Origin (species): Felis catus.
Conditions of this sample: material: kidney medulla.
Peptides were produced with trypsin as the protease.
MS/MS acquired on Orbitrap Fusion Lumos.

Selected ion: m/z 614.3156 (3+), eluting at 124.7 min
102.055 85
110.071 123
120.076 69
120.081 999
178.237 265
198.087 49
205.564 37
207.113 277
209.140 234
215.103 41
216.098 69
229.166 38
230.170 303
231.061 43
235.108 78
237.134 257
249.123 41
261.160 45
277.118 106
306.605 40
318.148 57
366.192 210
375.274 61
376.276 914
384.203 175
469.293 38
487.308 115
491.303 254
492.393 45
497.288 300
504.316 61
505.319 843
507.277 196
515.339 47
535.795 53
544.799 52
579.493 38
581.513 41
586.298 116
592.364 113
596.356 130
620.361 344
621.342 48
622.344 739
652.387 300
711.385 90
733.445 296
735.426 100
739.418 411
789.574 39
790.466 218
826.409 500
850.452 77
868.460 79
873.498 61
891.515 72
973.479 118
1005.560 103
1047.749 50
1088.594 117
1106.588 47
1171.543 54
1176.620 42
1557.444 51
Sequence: HVFIVDDFESFEK[+229.1629]
Confidence in the match: confident
Formula: C84[13C]4H126N17[15N]O25
Calculated mass: 1839.9246 Da
Mass error: +0.2 ppm
Explained intensity: 63%
Backbone bonds with an ion: 11 of 12
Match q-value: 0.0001
From protein: Collagen type XII alpha 1 chain (COL12A1, A0ABI7XGY5)
Observed mass: 1839.925 Da
Order not fixed by the main ion series: H1-V2
Peak assignments:
imm E	102.055
imm H	110.071
imm F	120.081
int SF-28	207.113
a2	209.140
int VD	215.103
whole tag	230.170
int DD	231.061
int SF	235.108
b2	237.134
int FE-28	249.123
int FI	261.160
int FE	277.118
b3-18	366.192
y1	376.276
b3	384.203
a4	469.293
y2-18	487.308
b4	497.288
y2	505.319
b5	596.356
y3	652.387
b6	711.385
y4	739.418
b7	826.409
y5-18	850.452
y5	868.460
b8	973.479
b10-18	1171.543